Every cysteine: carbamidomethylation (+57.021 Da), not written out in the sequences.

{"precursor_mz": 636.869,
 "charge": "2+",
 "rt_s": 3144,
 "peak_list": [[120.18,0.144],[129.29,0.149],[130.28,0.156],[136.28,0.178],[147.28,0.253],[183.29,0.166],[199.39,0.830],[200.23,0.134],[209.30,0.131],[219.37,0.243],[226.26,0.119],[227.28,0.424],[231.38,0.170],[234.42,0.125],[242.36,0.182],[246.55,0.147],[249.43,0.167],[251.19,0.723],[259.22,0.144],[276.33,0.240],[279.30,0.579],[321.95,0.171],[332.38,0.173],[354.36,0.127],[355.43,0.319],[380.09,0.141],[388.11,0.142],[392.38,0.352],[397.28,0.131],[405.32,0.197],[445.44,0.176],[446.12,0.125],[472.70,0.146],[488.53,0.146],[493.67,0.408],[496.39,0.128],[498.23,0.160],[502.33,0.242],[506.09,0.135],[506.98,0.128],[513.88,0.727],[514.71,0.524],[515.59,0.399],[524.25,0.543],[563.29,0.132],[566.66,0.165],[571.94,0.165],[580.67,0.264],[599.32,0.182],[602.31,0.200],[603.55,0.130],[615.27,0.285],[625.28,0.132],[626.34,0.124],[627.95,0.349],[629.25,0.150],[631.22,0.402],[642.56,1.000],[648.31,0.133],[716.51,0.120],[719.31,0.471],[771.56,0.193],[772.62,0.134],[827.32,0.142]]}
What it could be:
  LIQFEPQK[+43.0058]VK [fairly confident]
Modifications: carbamylation on K8 | Formula: C59H97N15O16 | Monoisotopic mass: 1271.7238 Da | Taxon: Mus musculus | Measured neutral mass: 1271.723 Da
Annotation: 642.56: y5, 199.39: a2, 524.25: y8(2+), 227.28: b2, 631.22: b5, 627.95: parent-H2O(2+), 355.43: b3, 580.67: y9(2+), 147.28: y1, 502.33: b4, 771.56: y6, 321.95: y5(2+), 129.29: y1-H2O, 120.18: immonium F, 209.30: b2-H2O

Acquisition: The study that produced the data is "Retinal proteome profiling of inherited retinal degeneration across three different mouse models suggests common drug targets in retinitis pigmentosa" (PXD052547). Source organism: Mus musculus. The study profiles the retinal proteome of three inherited retinal degeneration mouse models (rd10, RhoP23H/WT and Rpe65 knockout) against age- and sex-matched wild-type mice to find shared disease pathways and drug targets in retinitis pigmentosa. Cohorts were raised at two institutions and measured in three facilities with data-dependent or data-independent acquisition. The runs here are P23H heterozygous retinas from one data-dependent acquisition cohort. Protein digestion was performed with trypsin. The instrument in this experiment was Orbitrap Fusion Lumos; ions were fragmented by HCD. Fragment m/z values are accurate only to about 0.5.